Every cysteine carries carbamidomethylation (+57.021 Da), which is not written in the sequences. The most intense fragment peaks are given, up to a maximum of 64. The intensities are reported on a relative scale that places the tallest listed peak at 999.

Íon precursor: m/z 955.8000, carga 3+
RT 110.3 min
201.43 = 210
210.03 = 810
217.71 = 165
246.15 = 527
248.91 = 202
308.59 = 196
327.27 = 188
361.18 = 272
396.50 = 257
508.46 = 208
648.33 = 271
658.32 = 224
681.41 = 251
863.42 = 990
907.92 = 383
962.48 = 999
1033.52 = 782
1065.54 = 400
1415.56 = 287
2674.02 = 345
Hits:
1) IGTGQVETMEGTTGAGIQTAVNTSSIDAR (confidence 60%)
What each peak is: y9 (962.48), y8 (863.42), y10 (1033.52), y2 (246.15), y3 (361.18), y6 (648.33)

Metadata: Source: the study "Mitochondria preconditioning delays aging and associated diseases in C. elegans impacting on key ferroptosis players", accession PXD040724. The sample originates from Caenorhabditis elegans. Enzyme: trypsin. Note that the instrument was Q Exactive.